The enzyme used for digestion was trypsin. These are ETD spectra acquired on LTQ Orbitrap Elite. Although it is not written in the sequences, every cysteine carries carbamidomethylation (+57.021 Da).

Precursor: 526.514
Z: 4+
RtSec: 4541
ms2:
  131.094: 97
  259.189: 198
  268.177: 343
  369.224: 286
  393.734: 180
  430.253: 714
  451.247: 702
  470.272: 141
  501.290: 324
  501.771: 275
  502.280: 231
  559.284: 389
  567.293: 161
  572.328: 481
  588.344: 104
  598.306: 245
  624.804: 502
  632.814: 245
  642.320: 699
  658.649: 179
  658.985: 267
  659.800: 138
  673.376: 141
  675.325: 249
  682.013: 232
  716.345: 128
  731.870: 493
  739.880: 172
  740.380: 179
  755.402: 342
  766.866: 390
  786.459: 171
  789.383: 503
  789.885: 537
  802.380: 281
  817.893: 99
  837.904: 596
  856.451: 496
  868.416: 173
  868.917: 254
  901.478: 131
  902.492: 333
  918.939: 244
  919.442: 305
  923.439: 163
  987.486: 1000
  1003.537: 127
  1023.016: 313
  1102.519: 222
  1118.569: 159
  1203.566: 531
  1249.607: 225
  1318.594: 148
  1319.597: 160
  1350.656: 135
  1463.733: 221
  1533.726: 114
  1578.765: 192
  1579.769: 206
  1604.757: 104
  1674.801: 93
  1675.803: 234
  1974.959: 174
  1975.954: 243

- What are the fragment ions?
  {"c(9)": 987.486, "z(4)": 430.253, "z(9)^2": 451.247, "c(6)": 642.320, "c(16)^2": 837.904, "z(15)^2 M+1": 789.885, "c(11)": 1203.566, "z(15)^2": 789.383, "z(12)^2": 624.804, "c(8)": 856.451, "z(14)^2": 731.870, "z(6)": 572.328, "c(14)^2": 766.866, "z(11)^2": 559.284, "c(2)": 268.177, "c(7)": 755.402, "z(9)+H": 902.492, "z(5)": 501.290, "z(18)^2 M+1": 919.442, "c(3)": 369.224, "c(15)^2": 802.380, "z(10)^2": 501.771, "z(17)^2 M+1": 868.917, "z(13)^2": 675.325, "z(18)^2": 918.939, "z(12)+H": 1249.607, "c(10)": 1102.519, "z(14)+H": 1463.733, "z(15)+H M+1": 1579.769, "z(2)": 259.189, "z(15)+H": 1578.765, "z(8)^2": 393.734, "z(17)^2": 868.416, "z(8)": 786.459, "c(18)^2": 923.439, "c(12) M+1": 1319.597, "z(11)+H": 1118.569, "c(12)": 1318.594, "z(7)": 673.376, "c(4)": 470.272, "c(12)^2": 659.800, "z(13)+H": 1350.656, "z(9)": 901.478, "c(13)^2": 716.345, "z(10)+H": 1003.537, "y(6)": 588.344, "z(16)^2": 817.893, "z(1)": 131.094, "c(16)": 1674.801}

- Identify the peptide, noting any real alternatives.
  LHTTGDLTMDTDLTAANGKK - very high, 99%

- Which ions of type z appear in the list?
  z1, z2, z4, z5, z6, z7, z8, z9, z10, z11, z12, z13, z14, z15, z16, z17 and z18.

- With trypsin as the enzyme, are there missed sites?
  After K19; 1 in total.

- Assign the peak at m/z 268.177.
  The peak at m/z 268.177 belongs to c(2), i.e. the first 2 residues (LH), charge 1+.

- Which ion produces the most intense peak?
  For m/z 987.486, the assignment is c(9): the first 9 residues (LHTTGDLTM), charge 1+.